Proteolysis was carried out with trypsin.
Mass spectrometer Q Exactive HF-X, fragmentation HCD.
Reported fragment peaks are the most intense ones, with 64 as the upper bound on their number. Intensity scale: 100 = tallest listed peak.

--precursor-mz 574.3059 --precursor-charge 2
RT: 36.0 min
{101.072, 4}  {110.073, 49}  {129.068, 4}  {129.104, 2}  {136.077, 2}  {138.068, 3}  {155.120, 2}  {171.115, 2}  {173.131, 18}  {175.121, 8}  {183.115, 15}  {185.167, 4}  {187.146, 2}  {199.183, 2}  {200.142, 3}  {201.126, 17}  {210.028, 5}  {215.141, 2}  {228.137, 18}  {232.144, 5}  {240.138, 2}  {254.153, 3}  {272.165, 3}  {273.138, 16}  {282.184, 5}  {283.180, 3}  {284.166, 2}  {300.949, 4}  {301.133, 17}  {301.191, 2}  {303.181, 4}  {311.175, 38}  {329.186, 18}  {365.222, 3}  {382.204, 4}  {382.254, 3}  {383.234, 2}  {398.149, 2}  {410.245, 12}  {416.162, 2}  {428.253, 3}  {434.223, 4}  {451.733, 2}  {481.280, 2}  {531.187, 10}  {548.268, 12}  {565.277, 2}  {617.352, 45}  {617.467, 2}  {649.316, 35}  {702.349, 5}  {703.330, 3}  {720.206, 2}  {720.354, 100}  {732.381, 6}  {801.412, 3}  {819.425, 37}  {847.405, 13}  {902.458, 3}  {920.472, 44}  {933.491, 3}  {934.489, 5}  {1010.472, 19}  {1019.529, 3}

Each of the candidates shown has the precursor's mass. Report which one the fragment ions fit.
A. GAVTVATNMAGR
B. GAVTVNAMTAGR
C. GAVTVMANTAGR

GAVTVATNMAGR (A).

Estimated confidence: 99%
Annotated peaks: 101.072 [a2] | 129.068 [b2] | 171.115 [internal-AV] | 173.131 [internal-VT-CO] | 175.121 [y1] | 183.115 [internal-VT-H2O] | 200.142 [a3] | 201.126 [internal-VT] | 228.137 [b3] | 232.144 [y2] | 254.153 [internal-AVT-H2O] | 272.165 [internal-AVT] | 301.191 [a4] | 303.181 [y3] | 311.175 [b4-H2O] | 329.186 [b4] | 410.245 [b5-H2O] | 428.253 [b5] | 434.223 [y4] | 451.733 [y9-H2O^2] | 481.280 [b6-H2O] | 548.268 [y5] | 649.316 [y6] | 702.349 [y7-H2O] | 703.330 [y7-NH3] | 720.354 [y7] | 801.412 [y8-H2O] | 819.425 [y8] | 902.458 [y9-H2O] | 920.472 [y9]
Likely also present: HYDDPMTIR (2+), giving 301.133 [b2] | 416.162 [b3] | 531.187 [b4] | 617.352 [y5] | 732.381 [y6] | 847.405 [y7] | 1010.472 [y8]